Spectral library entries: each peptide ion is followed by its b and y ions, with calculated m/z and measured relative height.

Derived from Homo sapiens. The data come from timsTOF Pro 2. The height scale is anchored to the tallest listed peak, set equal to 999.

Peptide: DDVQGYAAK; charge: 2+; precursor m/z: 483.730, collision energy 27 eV
218.150=140 <y2>, 231.061=153 <b2>, 289.187=215 <y3>, 330.130=135 <b3>, 452.250=302 <y4>, 458.188=151 <b4>, 509.272=999 <y5>, 515.210=107 <b5>, 637.330=972 <y6>, 736.399=777 <y7>
749.310=85 <b7>, 851.426=96 <y8>

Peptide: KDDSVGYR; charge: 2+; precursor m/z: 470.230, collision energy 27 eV
359.156=219 <b3>, 395.204=571 <y3>, 446.188=666 <b4>, 494.272=228 <y4>, 545.257=657 <b5>, 581.304=999 <y5>, 696.331=380 <y6>, 811.358=837 <y7>

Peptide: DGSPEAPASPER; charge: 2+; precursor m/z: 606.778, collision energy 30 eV
401.214=315 <y3>, 486.183=255 <b5>, 557.220=206 <b6>, 559.283=358 <y5>, 656.336=999 <y6>, 727.373=141 <y7>, 812.342=201 <b9>, 856.416=141 <y8>, 953.469=320 <y9>

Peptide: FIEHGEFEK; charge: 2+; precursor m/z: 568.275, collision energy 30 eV
527.261=999 <b4>, 552.266=197 <y4>, 713.325=697 <b6>, 746.347=523 <y6>, 860.394=488 <b7>, 875.389=837 <y7>, 988.473=302 <y8>, 989.436=674 <b8>

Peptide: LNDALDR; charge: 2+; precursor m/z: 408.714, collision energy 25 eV
228.134=343 <b2>, 290.146=436 <y2>, 343.161=323 <b3>, 403.230=436 <y3>, 414.198=206 <b4>, 474.267=999 <y4>, 527.282=264 <b5>, 589.294=896 <y5>, 642.309=220 <b6>, 703.337=940 <y6>

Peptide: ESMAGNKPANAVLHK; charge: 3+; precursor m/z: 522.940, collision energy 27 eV
217.082=190 <b2>, 284.172=162 <y2>, 348.122=146 <b3>, 419.159=130 <b4>, 425.251=260 <y8 2+>, 489.298=235 <y9 2+>, 496.324=323 <y4>, 500.729=292 <b10 2+>, 546.320=190 <y10 2+>, 567.361=86 <y5>
574.830=225 <y11 2+>, 590.224=225 <b6>, 610.349=999 <y12 2+>, 642.324=187 <b13 2+>, 675.869=466 <y13 2+>, 681.404=358 <y6>, 710.854=178 <b14 2+>, 718.319=266 <b7>, 719.385=434 <y14 2+>, 752.441=41 <y7>
849.494=479 <y8>, 886.409=95 <b9>, 977.589=133 <y9>

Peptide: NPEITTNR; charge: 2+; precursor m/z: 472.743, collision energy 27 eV
212.103=192 <b2>, 289.162=276 <y2>, 341.146=264 <b3>, 390.210=312 <y3>, 454.230=272 <b4>, 491.257=731 <y4>, 555.277=224 <b5>, 604.341=999 <y5>, 656.325=256 <b6>, 733.384=308 <y6>
830.437=308 <y7>

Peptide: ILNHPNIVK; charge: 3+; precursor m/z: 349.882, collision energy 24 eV
246.181=999 <y2>, 354.214=885 <y6 2+>, 359.265=552 <y3>, 411.235=658 <y7 2+>, 451.266=755 <b8 2+>, 467.777=463 <y8 2+>, 473.308=276 <y4>, 570.361=763 <y5>, 575.330=317 <b5>, 689.373=455 <b6>
707.420=804 <y6>, 802.457=536 <b7>, 821.463=349 <y7>

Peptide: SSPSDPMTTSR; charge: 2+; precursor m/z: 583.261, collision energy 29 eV
359.156=480 <b4>, 474.183=379 <b5>, 692.340=999 <y6>, 807.367=746 <y7>, 894.399=557 <y8>, 904.372=126 <b9>, 991.404=784 <b10>, 991.451=683 <y9>

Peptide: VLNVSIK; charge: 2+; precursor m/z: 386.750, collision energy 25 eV
213.160=54 <b2>, 260.197=28 <y2>, 327.203=59 <b3>, 347.229=87 <y3>, 513.303=26 <b5>, 560.340=999 <y5>, 673.424=520 <y6>

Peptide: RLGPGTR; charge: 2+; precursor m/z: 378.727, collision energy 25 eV
270.192=106 <b2>, 276.167=59 <y2>, 327.214=312 <b3>, 333.188=74 <y3>, 424.267=93 <b4>, 430.241=222 <y4>, 481.288=488 <b5>, 487.262=848 <y5>, 582.336=546 <b6>, 600.346=999 <y6>

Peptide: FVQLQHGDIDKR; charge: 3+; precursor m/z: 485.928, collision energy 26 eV
247.144=584 <b2>, 303.214=380 <y2>, 420.720=429 <y7 2+>, 463.230=570 <b8 2+>, 541.291=999 <y9 2+>, 605.320=626 <y10 2+>, 654.855=535 <y11 2+>, 703.373=70 <y6>, 840.432=415 <y7>, 968.491=281 <y8>
1081.575=464 <y9>